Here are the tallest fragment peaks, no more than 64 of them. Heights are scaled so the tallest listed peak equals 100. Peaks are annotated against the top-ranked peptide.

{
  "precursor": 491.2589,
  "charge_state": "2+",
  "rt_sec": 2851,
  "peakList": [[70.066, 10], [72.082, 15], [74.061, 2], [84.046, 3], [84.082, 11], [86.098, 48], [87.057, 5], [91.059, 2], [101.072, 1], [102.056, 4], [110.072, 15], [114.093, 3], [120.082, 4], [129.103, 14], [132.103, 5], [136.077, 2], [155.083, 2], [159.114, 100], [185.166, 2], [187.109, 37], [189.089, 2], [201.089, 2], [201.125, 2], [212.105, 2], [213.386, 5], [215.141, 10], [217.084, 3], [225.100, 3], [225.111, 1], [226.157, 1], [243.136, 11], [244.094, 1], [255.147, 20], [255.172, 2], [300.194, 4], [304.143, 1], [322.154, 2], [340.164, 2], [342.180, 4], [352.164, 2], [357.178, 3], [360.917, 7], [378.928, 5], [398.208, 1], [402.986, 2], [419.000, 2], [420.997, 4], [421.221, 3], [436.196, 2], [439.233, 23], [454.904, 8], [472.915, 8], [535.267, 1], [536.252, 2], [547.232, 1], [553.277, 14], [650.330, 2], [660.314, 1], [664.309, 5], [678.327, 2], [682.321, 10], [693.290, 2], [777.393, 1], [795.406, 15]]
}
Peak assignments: 255.147: y2; 342.180: y3; 439.233: y4; 553.277: y5; 682.321: y6; 795.406: y7; 398.208: y7^2; 187.109: b2; 300.194: b3; 421.221: y4-H2O; 535.267: y5-H2O; 536.252: y5-NH3; 664.309: y6-H2O; 777.393: y7-H2O; 159.114: a2; 212.105: internal NP; 215.141: internal LE-CO; 225.100: internal SH; 243.136: internal LE; 244.094: internal EN; 304.143: internal PSH-H2O; 322.154: internal PSH; 357.178: internal LEN; 436.196: internal NPSH; 70.066: imm(P); 72.082: imm(V); 84.046: imm(E-H2O); 86.098: imm(L/I); 87.057: imm(N); 102.056: imm(E); 110.072: imm(H)
Putative peptide: SVLENPSHV (confidence 0.99)
Modified residues: none; Chemical formula: C42H68N12O15; Precursor mass error: +10.7 ppm; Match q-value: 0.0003; Protein: Zinc finger C3H1 domain-containing protein (ZFC3H1, O60293); Protein positions: 1353-1361; Taxon: Homo sapiens; Measured neutral mass: 980.503 Da

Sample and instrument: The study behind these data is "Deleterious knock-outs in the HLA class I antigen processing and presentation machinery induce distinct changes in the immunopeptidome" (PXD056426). Species sampled: Homo sapiens. Experimental condition: strain: HAP1; material: cultured cells; extract: HLA class I immunopeptides (W6/32 immunoprecipitation). Take into account that no protease digestion was applied to these peptides. MS/MS on Q Exactive HF, fragmentation by HCD.